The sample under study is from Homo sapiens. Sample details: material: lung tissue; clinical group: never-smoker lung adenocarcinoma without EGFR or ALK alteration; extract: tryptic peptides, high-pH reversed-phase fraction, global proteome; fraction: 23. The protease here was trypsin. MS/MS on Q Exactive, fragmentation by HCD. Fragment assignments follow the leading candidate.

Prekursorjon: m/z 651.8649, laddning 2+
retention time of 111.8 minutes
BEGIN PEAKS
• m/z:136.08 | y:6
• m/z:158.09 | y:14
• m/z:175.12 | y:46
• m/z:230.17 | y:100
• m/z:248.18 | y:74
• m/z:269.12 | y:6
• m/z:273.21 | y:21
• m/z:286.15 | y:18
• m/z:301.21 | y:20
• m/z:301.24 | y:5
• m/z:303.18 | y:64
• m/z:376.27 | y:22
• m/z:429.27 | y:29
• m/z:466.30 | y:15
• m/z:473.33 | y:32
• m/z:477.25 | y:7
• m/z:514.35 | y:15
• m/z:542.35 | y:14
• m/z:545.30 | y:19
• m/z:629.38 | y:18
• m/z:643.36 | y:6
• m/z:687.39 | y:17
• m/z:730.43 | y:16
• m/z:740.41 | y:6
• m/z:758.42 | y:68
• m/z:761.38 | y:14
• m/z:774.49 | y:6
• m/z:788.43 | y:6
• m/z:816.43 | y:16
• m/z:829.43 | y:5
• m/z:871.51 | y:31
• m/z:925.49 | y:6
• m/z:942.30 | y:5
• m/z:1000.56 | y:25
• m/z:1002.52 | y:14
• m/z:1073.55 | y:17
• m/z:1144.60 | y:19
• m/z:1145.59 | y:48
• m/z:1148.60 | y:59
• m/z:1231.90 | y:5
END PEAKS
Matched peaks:
y1: 175.12
y2: 303.18
y4: 545.30
y6: 761.38
y8: 1002.52
b1: 301.21
b2: 429.27
b3: 542.35
b4: 629.38
b5: 758.42
b6: 871.51
b7: 1000.56
y1-NH3: 158.09
y2-NH3: 286.15
b5-H2O: 740.41
a1: 273.21
a3: 514.35
a5: 730.43
whole tag: 230.17
Likeliest peptide: (tmt)-AQLSEIEQR
Confidence: high, 99%
Other contenders: n/a
Explained intensity: 59%; Cleavages seen: 8 of 8; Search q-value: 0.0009; Organism: Homo sapiens; Measured neutral mass: 1301.715 Da